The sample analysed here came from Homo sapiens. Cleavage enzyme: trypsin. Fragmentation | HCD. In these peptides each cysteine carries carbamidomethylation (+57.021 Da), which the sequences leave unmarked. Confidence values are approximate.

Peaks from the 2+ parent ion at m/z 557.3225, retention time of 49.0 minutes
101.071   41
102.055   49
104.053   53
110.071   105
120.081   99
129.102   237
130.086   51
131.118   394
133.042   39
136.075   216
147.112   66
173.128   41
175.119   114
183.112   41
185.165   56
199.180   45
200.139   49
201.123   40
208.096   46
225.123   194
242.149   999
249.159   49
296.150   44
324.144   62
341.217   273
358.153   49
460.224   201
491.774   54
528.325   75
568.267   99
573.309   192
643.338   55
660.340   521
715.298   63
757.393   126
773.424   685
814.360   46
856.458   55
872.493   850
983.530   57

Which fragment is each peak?
  175.119 y1
  460.224 y4
  573.309 y5
  660.340 y6
  773.424 y7
  872.493 y8
  242.149 b2
  341.217 b3
  983.530 y9-NH3
  491.774 y9-H2O++
  225.123 b2-NH3
  173.128 int LS-CO
  183.112 int LS-H2O
  201.123 int LS
  101.071 immonium Q

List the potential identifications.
{"LQVLSLGNNR": "99%"}

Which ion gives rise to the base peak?
m/z 242.149 represents b2, namely the first 2 residues (LQ), charge 1+.

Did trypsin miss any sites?
None.

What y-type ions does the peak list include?
y1, y4, y5, y6, y7 and y8.

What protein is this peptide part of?
Dynein regulatory complex subunit 3 (DRC3, Q9H069), residues 133 to 142.